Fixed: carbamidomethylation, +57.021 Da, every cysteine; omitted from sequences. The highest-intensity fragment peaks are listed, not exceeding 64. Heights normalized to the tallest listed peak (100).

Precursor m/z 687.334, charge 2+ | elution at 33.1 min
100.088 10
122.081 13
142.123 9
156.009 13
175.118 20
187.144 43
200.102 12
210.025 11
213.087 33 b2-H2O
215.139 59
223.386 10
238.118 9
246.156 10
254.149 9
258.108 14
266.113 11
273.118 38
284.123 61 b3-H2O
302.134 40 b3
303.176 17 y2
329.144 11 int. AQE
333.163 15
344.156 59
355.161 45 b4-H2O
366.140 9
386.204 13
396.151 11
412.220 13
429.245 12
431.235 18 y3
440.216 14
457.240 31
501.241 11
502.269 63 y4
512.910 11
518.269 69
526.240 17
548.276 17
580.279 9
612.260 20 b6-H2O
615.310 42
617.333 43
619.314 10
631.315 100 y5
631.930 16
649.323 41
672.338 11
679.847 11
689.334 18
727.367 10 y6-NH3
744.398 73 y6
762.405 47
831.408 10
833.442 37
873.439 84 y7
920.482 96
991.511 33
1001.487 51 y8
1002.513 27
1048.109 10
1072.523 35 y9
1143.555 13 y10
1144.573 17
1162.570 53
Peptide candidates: {"ETAAQEIEAQRQ": "99%"}
Modifications: none
Chemical formula: C55H92N18O23
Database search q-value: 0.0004
Protein match: ATP synthase subunit b' (atpF2, P27183)

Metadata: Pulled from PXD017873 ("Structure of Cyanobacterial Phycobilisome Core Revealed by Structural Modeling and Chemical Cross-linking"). This one is from Synechocystis sp. PCC 6803 substr. GT-S. Sample details: treatment: BS3 chemical cross-linking. Enzymatic digestion was performed using trypsin. The data come from Q Exactive HF.